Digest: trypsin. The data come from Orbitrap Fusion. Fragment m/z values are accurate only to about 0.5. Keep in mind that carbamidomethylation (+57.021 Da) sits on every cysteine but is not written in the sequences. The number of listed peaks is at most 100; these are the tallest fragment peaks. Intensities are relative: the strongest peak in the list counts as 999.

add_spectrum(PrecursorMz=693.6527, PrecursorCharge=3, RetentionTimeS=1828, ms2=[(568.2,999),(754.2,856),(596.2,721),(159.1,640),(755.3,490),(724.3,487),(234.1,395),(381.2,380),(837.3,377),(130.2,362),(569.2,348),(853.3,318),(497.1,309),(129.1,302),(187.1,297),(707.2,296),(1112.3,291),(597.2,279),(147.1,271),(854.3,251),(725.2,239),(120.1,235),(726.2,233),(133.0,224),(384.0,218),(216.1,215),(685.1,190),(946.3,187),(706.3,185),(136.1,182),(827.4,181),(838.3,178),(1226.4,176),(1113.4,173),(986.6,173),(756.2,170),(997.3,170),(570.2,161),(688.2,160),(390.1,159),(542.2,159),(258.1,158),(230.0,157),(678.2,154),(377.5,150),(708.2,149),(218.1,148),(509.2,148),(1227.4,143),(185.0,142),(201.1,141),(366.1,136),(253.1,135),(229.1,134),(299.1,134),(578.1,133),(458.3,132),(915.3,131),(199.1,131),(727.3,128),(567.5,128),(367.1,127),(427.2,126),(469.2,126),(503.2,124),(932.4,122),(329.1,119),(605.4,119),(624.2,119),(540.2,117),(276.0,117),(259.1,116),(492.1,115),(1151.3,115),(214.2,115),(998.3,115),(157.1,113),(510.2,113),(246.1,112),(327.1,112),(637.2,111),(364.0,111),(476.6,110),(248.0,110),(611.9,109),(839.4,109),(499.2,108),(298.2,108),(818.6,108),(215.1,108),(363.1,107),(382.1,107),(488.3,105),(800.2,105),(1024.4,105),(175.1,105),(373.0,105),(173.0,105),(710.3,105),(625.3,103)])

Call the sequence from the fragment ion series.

The precursor, m/z 693.6527 with charge state 3+, has neutral mass 2077.936 Da.

Reading from the C-terminal end, the y series starts at water plus a proton (19.018):
y1 147.1: +128.1 = K/Q
y2 234.1: +87.0 = S
y3 381.2: +147.1 = F
y4 509.2: +128.0 = K/Q
y5 596.2: +87.0 = S
y6 724.3: +128.1 = K/Q
y7 837.3: +113.0 = L/I
y8 997.3: +160.0 = C(+57.02)
End of the y ladder to MH+: 1081.6 = an unread stretch

b series read N-terminus first; origin at a proton (1.007):
b2 253.1: +252.1 = possibly D + H
b3 384.0: +130.9 = M
b4 497.1: +113.1 = L/I
b5 568.2: +71.1 = A
b6 754.2: +186.0 = W
b7 853.3: +99.1 = V

Joining the ladders at b 853.3 and y 997.3: 229.4 = possibly D + N, or K/Q + T

These steps get as far as <252.1>MLAWV<229.4>CL(K/Q)S(K/Q)FS(K/Q), leaving the gaps open. Mass does not tell L from I, so L stands for either.

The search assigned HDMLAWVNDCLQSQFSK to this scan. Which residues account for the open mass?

HD accounts for the 252.1 gap (calc. 252.086).
ND accounts for the 229.4 gap (calc. 229.070).
Total: 2077.935 Da calculated, 2077.936 Da from the precursor.

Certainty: 0.99
Ions assigned: [(147.1, "y1"), (234.1, "y2"), (381.2, "y3"), (509.2, "y4"), (596.2, "y5"), (724.3, "y6"), (837.3, "y7"), (997.3, "y8"), (499.2, "y8++"), (253.1, "b2"), (384.0, "b3"), (497.1, "b4"), (568.2, "b5"), (754.2, "b6"), (853.3, "b7"), (427.2, "b7++"), (678.2, "b11++"), (129.1, "y1-H2O"), (216.1, "y2-H2O"), (492.1, "y4-NH3"), (706.3, "y6-H2O"), (707.2, "y6-NH3"), (540.2, "a5"), (120.1, "imm. F"), (159.1, "imm. W"), (382.1, "y3 13C"), (569.2, "b5 13C"), (597.2, "y5 13C"), (708.2, "y6-NH3 13C"), (725.2, "y6 13C"), (755.3, "b6 13C"), (838.3, "y7 13C"), (998.3, "y8 13C")]